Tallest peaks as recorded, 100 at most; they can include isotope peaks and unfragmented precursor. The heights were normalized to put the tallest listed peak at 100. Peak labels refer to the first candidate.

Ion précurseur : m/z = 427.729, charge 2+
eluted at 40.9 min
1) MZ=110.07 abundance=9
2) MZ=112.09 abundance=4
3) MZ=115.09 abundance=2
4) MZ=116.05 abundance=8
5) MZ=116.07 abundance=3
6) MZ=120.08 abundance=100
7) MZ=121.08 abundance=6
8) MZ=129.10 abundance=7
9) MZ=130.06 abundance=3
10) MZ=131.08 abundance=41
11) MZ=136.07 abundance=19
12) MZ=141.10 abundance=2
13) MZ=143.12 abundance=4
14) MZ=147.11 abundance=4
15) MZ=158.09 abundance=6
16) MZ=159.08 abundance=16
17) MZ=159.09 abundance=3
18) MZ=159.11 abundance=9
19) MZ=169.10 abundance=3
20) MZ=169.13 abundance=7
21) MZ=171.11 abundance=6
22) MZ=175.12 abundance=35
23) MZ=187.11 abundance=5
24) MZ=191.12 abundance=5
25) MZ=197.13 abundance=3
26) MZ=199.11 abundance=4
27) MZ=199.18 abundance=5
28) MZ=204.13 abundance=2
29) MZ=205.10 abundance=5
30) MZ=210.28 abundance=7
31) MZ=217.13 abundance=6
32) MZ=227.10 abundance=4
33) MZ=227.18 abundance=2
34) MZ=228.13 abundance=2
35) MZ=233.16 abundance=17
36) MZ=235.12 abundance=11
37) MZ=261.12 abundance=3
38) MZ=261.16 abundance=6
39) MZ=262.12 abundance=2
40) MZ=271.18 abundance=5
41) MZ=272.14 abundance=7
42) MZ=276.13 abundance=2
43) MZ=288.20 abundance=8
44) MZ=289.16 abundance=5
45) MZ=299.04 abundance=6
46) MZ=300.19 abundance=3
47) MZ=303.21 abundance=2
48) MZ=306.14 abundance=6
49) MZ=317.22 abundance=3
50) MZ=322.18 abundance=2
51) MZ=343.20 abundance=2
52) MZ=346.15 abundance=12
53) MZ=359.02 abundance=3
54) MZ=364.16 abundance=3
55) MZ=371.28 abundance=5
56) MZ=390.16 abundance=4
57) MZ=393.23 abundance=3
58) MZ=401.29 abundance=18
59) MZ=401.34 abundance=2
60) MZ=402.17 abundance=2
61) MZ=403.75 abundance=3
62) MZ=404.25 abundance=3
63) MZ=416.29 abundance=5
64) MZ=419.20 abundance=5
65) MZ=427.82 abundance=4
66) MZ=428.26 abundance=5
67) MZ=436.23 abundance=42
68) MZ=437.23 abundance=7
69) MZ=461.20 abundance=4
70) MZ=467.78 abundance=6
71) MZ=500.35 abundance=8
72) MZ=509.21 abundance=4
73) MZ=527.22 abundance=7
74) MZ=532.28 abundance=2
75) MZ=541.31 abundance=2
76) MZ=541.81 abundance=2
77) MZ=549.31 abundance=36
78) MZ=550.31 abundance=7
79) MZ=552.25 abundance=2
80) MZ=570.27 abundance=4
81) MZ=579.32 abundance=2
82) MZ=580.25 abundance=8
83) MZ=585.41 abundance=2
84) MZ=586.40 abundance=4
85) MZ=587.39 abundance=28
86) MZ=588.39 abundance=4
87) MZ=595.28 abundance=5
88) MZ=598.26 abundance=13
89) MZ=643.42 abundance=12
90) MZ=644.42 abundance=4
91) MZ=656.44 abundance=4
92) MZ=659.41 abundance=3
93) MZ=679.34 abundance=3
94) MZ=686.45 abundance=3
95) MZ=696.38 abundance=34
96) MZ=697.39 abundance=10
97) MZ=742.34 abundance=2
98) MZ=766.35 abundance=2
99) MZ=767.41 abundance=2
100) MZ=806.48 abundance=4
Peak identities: Imm-R-NH3 (112.09); Imm-F (120.08); Imm-F 13C (121.08); a2 (131.08); y1-NH3 (158.09); b2 (159.08); y1 (175.12); y2-NH3 (271.18); y2 (288.20); b3 (306.14); y4-NH3 (532.28); y4 (549.31); y4 13C (550.31); y5 (696.38)
Sequence: ASFFNLR, probability 60%
Probably co-isolated: HPEYAVSVLLR, 3+, precursor 428.58. Ions: b2 (235.12); b3 (364.16); y3 (401.29); y4 (500.35); b4 (527.22); y5 (587.39); b5 (598.26); y6 (686.45)

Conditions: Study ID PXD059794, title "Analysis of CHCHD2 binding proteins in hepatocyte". In terms of species, the sample is from Mus musculus. Conditions of this sample: material: primary hepatocytes; genotype: overexpression of human CHCHD2 (adenovirus); extract: co-immunoprecipitation eluate. Protease used: trypsin. Mass spectrometer used: Q Exactive HF.